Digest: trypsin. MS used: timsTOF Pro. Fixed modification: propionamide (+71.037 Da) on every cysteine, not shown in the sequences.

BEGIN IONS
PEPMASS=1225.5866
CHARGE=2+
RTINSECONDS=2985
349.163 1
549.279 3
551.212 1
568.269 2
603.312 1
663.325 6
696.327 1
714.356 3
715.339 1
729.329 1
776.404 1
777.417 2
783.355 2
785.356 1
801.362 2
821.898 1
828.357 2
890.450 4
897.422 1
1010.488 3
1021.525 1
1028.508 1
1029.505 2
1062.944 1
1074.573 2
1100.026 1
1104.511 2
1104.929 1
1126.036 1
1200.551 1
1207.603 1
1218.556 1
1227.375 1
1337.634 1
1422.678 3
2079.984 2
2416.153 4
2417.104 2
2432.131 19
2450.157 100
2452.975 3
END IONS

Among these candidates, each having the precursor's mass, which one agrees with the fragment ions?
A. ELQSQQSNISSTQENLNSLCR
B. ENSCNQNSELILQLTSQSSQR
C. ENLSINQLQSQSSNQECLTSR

Best fit: A

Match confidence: firm
What each peak is:
y2: 349.163
y4: 549.279
b5-H2O: 568.269
y5: 663.325
b6-H2O: 696.327
b6: 714.356
y6: 776.404
b7-H2O: 783.355
b7: 801.362
y7: 890.450
b8-H2O: 897.422
b9-H2O: 1010.488
b9: 1028.508
y19^2: 1104.511
y12: 1422.678
y18: 2079.984
parent: 2450.157